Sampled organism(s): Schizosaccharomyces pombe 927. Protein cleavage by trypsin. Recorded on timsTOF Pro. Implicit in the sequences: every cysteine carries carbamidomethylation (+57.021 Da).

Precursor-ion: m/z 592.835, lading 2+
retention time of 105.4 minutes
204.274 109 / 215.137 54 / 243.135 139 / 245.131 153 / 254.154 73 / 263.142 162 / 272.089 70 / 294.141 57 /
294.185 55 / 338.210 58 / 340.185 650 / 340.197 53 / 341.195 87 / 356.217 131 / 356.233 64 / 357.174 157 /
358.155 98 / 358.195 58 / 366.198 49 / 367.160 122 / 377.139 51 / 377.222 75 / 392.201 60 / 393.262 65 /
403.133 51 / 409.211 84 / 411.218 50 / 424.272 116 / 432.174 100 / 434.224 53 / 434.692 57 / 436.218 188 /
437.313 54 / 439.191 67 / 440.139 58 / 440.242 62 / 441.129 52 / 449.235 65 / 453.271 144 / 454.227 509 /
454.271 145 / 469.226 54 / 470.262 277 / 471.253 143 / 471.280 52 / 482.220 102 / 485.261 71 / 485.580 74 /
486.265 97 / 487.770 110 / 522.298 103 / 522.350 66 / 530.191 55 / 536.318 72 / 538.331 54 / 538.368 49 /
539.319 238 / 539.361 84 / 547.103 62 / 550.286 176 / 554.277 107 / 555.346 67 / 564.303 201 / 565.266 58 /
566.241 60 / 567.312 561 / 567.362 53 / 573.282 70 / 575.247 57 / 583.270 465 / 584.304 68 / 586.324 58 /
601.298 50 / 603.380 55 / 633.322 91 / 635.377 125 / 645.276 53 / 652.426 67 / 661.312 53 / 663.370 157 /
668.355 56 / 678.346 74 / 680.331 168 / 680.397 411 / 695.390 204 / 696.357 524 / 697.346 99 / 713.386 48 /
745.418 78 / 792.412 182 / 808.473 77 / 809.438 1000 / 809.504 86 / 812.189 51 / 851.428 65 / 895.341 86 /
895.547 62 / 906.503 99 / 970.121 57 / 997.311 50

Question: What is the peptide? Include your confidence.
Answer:
  ILENPLEIML (prob. 99%)

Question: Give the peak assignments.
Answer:
y2: 263.142
b3: 356.217
b4: 470.262
b5: 567.312
b6: 680.397
b7: 809.438
y2-H2O: 245.131
b3-H2O: 338.210
b5-NH3: 550.286
b6-NH3: 663.370
b7-NH3: 792.412
a5: 539.319
PLE internal: 340.185
LEN internal: 357.174
PLEI internal: 453.271
LENP internal: 454.227

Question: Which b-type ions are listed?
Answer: b3, b4, b5, b6 and b7.